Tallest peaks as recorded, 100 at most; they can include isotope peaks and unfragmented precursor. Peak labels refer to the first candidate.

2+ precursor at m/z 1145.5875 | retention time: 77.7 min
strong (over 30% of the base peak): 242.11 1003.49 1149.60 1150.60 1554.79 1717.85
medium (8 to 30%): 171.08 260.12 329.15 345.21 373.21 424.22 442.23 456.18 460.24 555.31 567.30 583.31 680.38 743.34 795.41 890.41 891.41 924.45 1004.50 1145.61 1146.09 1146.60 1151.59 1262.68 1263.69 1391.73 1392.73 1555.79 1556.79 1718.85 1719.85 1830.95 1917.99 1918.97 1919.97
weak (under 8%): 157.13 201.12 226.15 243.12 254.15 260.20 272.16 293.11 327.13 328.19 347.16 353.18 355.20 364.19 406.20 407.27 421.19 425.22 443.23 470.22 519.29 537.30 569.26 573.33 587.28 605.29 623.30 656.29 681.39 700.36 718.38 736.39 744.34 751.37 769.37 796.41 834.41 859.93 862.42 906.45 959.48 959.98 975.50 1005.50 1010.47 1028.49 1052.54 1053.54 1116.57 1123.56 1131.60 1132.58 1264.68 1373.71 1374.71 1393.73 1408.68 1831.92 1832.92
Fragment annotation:
260.20,y(2)
407.27,y(3)
567.30,y(4)
680.38,y(5)
795.41,y(6)
924.45,y(7)
1052.54,y(8)
1149.60,y(9)
1262.68,y(10)
1391.73,y(11)
1554.79,y(12)
1717.85,y(13)
1830.95,y(14)
1917.99,y(15)
959.48,y(15)^2+
260.12,b(3)
373.21,b(4)
460.24,b(5)
573.33,b(6)
736.39,b(7)
1028.49,b(9)
906.45,y(7)-H2O
1131.60,y(9)-H2O
1132.58,y(9)-NH3
1373.71,y(11)-H2O
171.08,b(2)-H2O
242.11,b(3)-H2O
355.20,b(4)-H2O
442.23,b(5)-H2O
555.31,b(6)-H2O
718.38,b(7)-H2O
1010.47,b(9)-H2O
1123.56,b(10)-H2O
345.21,a(4)
201.12,internal IS
226.15,internal PK
254.15,internal AIS-H2O
272.16,internal AIS
293.11,internal YE
327.13,internal YY
364.19,internal SLY
421.19,internal LC[Carbamidomethyl]F
456.18,internal YYE
569.26,internal LYYE
583.31,internal PKEDL
743.34,internal PKEDLC[Carbamidomethyl]
243.12,b(3)-H2O iso1
443.23,b(5)-H2O iso1
681.39,y(5) iso1
744.34,internal PKEDLC[Carbamidomethyl] iso1
796.41,y(6) iso1
959.98,y(15)^2+ iso1
1053.54,y(8) iso1
1150.60,y(9) iso1
1151.59,y(9) iso2
1263.69,y(10) iso1
1264.68,y(10) iso2
1374.71,y(11)-H2O iso1
1392.73,y(11) iso1
1393.73,y(11) iso2
1555.79,y(12) iso1
1556.79,y(12) iso2
1718.85,y(13) iso1
1719.85,y(13) iso2
Proposed peptides:
#1 STAISLYYEIPKEDLC[Carbamidomethyl]FIK	firm, 99%
Elemental formula: C106H164N22O32S
Error: +0.1 ppm
Share of listed intensity explained: 71%
Cleavages seen: 15 of 18
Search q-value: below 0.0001
Protein: Tr-type G domain-containing protein (DPMN_107685, A0A9D4K7C8)
Taxon: Dreissena polymorpha
Measured neutral mass: 2289.160 Da
Residues the ladder does not order: S1-A3, I18-K19

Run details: Biological source: Dreissena polymorpha. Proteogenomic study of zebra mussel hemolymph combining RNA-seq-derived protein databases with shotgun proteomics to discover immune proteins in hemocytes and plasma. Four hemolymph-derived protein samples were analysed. Digestion enzyme: trypsin. Acquired on Q Exactive.